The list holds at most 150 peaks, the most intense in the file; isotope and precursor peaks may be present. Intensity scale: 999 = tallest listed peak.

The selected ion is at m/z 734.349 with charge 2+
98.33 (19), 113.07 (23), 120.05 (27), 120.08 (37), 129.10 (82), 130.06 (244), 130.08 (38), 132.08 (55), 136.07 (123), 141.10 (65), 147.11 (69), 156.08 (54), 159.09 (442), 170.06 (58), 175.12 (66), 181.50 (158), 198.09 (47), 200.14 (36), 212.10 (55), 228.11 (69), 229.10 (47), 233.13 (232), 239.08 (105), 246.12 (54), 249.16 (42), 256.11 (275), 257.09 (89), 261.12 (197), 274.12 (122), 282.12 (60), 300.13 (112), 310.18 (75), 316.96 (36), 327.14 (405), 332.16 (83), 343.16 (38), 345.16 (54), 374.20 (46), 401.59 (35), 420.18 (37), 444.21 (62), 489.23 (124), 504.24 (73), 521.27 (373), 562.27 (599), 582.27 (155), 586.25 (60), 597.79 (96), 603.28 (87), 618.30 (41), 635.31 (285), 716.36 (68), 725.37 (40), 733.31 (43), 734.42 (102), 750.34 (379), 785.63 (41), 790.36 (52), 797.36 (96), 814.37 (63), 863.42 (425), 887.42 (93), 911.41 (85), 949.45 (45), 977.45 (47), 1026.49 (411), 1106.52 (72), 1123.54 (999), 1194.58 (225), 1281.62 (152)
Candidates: {"WSAPYIDNPNYK": "99%"}
PTMs: none
Matched intensity: 72%
Cleavages seen: 10 of 11
Neutral mass: 1466.683 Da
Residues whose order the peaks leave open: P9-N10
Ions assigned:
129.10,y1-H2O
130.08,y1-NH3
136.07,immonium Y
147.11,y1
159.09,immonium W
212.10,internal NP
233.13,internal PY-CO
246.12,a2
256.11,b2-H2O
261.12,internal PY
274.12,b2
310.18,y2
327.14,b3-H2O
332.16,internal APY
343.16,internal IDN
345.16,b3
374.20,internal PYI
489.23,internal PYID
504.24,y4-NH3
521.27,y4
562.27,y9++
597.79,y10++
603.28,internal PYIDN
635.31,y5
750.34,y6
863.42,y7
1026.49,y8
1106.52,y9-NH3
1123.54,y9
1194.58,y10
1281.62,y11

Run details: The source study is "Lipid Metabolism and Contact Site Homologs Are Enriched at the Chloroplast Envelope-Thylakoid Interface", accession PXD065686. The biological source of the sample is Lathyrus oleraceus. Conditions of this sample: material: chloroplast membrane fraction; extract: sucrose gradient membrane fraction, in-gel tryptic digest. Proteins were proteolysed with trypsin. Spectra were acquired on Orbitrap Eclipse.